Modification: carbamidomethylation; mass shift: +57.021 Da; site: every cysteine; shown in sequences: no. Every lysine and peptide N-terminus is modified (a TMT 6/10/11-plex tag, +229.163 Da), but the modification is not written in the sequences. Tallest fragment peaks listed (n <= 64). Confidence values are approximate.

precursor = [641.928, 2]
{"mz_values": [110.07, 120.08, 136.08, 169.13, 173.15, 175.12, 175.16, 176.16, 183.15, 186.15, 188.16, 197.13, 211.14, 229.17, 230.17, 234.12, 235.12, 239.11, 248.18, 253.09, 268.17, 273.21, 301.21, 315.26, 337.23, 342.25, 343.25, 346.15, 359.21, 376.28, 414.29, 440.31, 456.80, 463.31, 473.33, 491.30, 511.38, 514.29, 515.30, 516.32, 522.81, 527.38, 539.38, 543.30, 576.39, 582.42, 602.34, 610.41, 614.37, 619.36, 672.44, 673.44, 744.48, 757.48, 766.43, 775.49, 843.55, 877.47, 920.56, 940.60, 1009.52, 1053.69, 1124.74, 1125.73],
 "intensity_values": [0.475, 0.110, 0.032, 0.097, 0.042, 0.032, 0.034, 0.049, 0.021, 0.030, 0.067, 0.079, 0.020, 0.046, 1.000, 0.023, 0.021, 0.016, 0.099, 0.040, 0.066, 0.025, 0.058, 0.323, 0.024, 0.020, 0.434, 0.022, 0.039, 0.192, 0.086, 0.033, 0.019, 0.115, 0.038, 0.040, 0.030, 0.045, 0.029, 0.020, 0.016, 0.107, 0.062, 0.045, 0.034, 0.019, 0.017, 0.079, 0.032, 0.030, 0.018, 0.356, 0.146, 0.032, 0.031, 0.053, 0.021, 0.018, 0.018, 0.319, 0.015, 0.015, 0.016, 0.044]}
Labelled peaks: y1 = 376.28, y2 = 463.31, y3 = 576.39, y4 = 673.44, y4 2+ = 337.23, y5 = 744.48, y6 = 843.55, y7 = 940.60, b1 = 343.25, b2 = 440.31, b3 = 539.38, b4 = 610.41, a1 = 315.26, a3 = 511.38, a4 = 582.42, int PVA = 268.17, intact tag = 230.17
Likeliest peptide: LPVAPLSK
Confidence: secure, 99%
Runners-up: none found
Mods: only the fixed ones
Chemical formula: C55[13C]8H109N11[15N]2O14
Matched intensity: 59%
Backbone bonds with an ion: 7 of 7
Measured neutral mass: 1281.841 Da
Order not shown by the fragments: none
Apparently also in the isolation window: ALLFTHDQFQDK (3+, m/z 641.02): b2 = 414.29, y2 = 491.30, b3 = 527.38, y3 = 619.36, y4 = 766.43, b5 = 775.49, y6 = 1009.52

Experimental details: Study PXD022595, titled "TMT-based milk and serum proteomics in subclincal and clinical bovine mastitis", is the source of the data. Biological source: Bos taurus. Enzyme: trypsin. Run on Q Exactive.